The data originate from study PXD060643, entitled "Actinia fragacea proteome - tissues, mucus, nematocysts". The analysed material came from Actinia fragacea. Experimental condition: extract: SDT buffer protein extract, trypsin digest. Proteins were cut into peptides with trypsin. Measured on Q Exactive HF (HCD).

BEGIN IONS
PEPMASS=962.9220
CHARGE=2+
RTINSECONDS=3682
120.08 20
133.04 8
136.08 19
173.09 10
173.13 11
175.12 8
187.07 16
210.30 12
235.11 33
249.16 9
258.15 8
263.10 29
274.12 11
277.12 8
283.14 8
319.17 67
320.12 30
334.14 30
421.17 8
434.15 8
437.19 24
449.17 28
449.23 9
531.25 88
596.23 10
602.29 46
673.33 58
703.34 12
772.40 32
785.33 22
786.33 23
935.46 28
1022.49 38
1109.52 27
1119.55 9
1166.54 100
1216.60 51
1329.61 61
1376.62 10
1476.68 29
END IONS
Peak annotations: 175.12 = y1 +R; 319.17 = y3 +GS; 531.25 = y5 +PD; 602.29 = y6 +A; 673.33 = y7 +A; 772.40 = y8 +V; 935.46 = y9 +Y; 1022.49 = y10 +S; 1109.52 = y11 +S; 1166.54 = y12 +G; 1329.61 = y13 +Y; 1476.68 = y14 +F; 263.10 = b2 +DF; 320.12 = b3 +G; 449.17 = b4 +E; 596.23 = b5 +F; 235.11 = a2; 421.17 = a4; 187.07 = int(GE); 277.12 = int(EF); 334.14 = int(FGE); 120.08 = imm. F; 136.08 = imm. Y
Putative peptide: DFGEFYGSSYVAAPDGSR - 0.99
Calculated mass: 1923.8275 Da; Error: +1.0 ppm; Cleavages seen: 14 of 17; Order not shown by the fragments: D1-F2, P14-D15, G16-S17